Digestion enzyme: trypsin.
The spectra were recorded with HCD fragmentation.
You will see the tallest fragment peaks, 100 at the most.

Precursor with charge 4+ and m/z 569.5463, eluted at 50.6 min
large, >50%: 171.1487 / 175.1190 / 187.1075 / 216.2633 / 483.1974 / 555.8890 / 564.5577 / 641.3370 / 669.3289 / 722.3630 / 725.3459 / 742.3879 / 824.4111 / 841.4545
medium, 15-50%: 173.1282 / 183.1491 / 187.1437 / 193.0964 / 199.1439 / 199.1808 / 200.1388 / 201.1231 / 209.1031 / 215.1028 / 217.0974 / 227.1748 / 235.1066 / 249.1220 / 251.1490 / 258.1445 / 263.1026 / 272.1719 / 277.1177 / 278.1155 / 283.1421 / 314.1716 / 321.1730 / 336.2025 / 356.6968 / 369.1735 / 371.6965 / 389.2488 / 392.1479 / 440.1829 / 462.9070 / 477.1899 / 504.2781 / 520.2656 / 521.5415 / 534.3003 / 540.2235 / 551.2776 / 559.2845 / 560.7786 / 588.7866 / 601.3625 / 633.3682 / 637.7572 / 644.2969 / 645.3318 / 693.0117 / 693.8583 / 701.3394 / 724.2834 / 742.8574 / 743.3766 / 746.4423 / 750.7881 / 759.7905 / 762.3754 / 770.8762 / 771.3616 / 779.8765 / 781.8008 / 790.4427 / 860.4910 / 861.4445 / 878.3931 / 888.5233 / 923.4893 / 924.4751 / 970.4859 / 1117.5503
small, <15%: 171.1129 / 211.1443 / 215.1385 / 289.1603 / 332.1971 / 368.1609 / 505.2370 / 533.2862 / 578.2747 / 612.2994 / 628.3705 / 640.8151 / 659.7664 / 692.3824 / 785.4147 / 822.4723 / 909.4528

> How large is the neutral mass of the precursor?
Multiplying (m/z − 1.00728) by 4 gives a neutral mass of 2274.156 Da.

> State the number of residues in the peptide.
Its length is 21 residues.

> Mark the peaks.
175.1190 -> y1, 389.2488 -> y3, 504.2781 -> y4, 641.3370 -> y5, 321.1730 -> y5^2+, 742.3879 -> y6, 371.6965 -> y6^2+, 841.4545 -> y7, 970.4859 -> y8, 1117.5503 -> y9, 559.2845 -> y9^2+, 640.8151 -> y10^2+, 669.3289 -> y11^2+, 742.8574 -> y12^2+, 693.0117 -> y19^3+, 199.1439 -> b2, 336.2025 -> b3, 332.1971 -> b7^2+, 725.3459 -> y6-17, 824.4111 -> y7-17, 171.1487 -> a2, 368.1609 -> int FGY, 440.1829 -> int YFE

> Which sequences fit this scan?
VVHAKGAGAFGYFEVTHDITR
Assignment confidence: very high

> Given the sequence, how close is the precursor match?
The m/z calculates to 569.5459, so the error is +0.7 ppm.

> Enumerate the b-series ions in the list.
b2, b3 and b7.